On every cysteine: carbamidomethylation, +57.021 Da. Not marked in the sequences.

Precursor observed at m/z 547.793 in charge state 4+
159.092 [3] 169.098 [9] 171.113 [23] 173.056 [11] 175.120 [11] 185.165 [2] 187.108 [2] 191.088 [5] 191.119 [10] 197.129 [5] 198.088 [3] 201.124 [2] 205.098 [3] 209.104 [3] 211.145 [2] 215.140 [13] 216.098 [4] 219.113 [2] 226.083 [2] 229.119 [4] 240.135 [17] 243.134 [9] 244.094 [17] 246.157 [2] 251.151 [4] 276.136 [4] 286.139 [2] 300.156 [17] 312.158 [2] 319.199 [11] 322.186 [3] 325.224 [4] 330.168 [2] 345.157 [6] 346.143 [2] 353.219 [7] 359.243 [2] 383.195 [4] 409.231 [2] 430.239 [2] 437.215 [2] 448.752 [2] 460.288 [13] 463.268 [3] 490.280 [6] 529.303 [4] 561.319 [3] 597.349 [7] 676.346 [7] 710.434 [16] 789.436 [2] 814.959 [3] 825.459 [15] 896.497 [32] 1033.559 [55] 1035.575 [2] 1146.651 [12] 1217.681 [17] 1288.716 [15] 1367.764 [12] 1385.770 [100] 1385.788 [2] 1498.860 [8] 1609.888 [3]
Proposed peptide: GDAFGLELPAALHADLHTLAR 99%
Modifications: none
Molecular formula: C98H154N28O29
Share of listed intensity explained: 87%
Source protein: Tyrocidine synthase 3 (tycC3, A0ABY3YY77)
Neutral mass: 2187.143 Da
Annotation:
mz,ion
169.10,int PA
171.11,int GL
173.06,b2
175.12,y1
191.12,int AF-CO
197.13,int TL-H2O
201.12,int DL-CO
205.10,int FG
209.10,int HA
211.15,int LP
215.14,int TL
216.10,a3
219.11,int AF
226.08,b3-H2O
229.12,int DL
240.14,int PAA
243.13,int LE
244.09,b3
246.16,y2
251.15,int LH
276.14,int AFG
300.16,int GLE
322.19,int ALH
353.22,int LPAA
359.24,y3
430.24,y12+++
437.22,int LHAD
448.75,y8++
460.29,y4
490.28,int PAALH
561.32,int PAALHA
597.35,y5
710.43,y6
825.46,y7
896.50,y8
1033.56,y9
1146.65,y10
1217.68,y11
1288.72,y12
1367.76,y13-H2O
1385.77,y13
1498.86,y14
1609.89,y15-H2O

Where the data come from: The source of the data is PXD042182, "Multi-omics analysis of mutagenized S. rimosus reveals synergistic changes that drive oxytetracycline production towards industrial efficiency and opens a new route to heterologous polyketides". Taxonomy: Streptomyces rimosus subsp. rimosus. Sample conditions: material: cells. The proteins were cleaved with trypsin. Note that the instrument was Q Exactive HF. Fragments with a clear isotope pattern were recalculated as singly charged ions.